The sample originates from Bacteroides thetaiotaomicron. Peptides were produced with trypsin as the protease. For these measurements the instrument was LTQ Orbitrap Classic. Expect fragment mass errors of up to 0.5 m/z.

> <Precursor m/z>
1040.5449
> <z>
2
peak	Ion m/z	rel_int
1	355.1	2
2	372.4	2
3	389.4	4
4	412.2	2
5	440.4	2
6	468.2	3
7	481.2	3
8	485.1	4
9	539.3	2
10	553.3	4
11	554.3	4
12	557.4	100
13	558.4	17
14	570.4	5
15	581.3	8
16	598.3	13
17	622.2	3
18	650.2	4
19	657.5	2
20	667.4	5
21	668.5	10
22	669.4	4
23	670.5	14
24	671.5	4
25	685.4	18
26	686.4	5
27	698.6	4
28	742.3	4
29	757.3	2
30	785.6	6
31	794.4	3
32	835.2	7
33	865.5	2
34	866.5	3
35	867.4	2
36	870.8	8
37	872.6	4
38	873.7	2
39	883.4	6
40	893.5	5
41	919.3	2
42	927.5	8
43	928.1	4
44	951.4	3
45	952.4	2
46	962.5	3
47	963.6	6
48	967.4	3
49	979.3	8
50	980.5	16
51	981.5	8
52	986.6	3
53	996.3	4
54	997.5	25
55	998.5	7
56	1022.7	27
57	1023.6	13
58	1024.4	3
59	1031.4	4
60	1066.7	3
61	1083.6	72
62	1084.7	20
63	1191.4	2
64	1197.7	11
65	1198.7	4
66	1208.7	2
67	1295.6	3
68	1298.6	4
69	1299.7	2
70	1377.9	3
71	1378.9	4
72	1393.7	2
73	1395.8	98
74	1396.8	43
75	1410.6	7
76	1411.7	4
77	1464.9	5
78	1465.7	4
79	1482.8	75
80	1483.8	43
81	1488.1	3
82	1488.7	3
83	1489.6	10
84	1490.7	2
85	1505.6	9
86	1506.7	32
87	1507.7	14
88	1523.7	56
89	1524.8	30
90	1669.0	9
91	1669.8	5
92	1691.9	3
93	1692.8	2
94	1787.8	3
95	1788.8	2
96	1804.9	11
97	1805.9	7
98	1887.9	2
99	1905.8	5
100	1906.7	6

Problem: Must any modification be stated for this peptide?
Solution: The answer is no.

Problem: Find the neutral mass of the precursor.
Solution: 2079.075 Da, calculated as (m/z − 1.00728) × 2.

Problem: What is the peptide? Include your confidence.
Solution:
- LLNAWSPTNPNSDIPALTR (99%)

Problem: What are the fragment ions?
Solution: 389.4 -> y3, 412.2 -> b4, 539.3 -> y5-H2O, 557.4 -> y5, 558.4 -> y5 M+1, 570.4 -> a5, 581.3 -> b5-NH3, 598.3 -> b5, 667.4 -> b6-H2O, 668.5 -> b6-NH3, 669.4 -> b6-NH3 M+1, 670.5 -> y6, 671.5 -> y6 M+1, 685.4 -> b6, 686.4 -> b6 M+1, 698.6 -> y13++, 785.6 -> y7, 865.5 -> b8-H2O, 866.5 -> b8-NH3, 870.8 -> y16++, 872.6 -> y8, 873.7 -> y8 M+1, 883.4 -> b8, 927.5 -> y17++, 980.5 -> b9-NH3, 981.5 -> b9-NH3 M+1, 986.6 -> y9, 997.5 -> b9, 998.5 -> b9 M+1, 1083.6 -> y10, 1084.7 -> y10 M+1, 1197.7 -> y11, 1198.7 -> y11 M+1, 1208.7 -> b11, 1295.6 -> b12, 1298.6 -> y12, 1299.7 -> y12 M+1, 1393.7 -> b13-NH3, 1395.8 -> y13, 1396.8 -> y13 M+1, 1410.6 -> b13, 1411.7 -> b13 M+1, 1464.9 -> y14-H2O, 1482.8 -> y14, 1483.8 -> y14 M+1, 1506.7 -> b14-NH3, 1507.7 -> b14-NH3 M+1, 1523.7 -> b14, 1524.8 -> b14 M+1, 1669.0 -> y15, 1669.8 -> y15 M+1, 1691.9 -> b16, 1692.8 -> b16 M+1, 1804.9 -> b17, 1805.9 -> b17 M+1

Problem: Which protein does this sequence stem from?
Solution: TonB-dependent receptor (DW011_16295, A0A415LY71), residues 936 to 954; the same sequence is also encoded elsewhere (other genes: 14).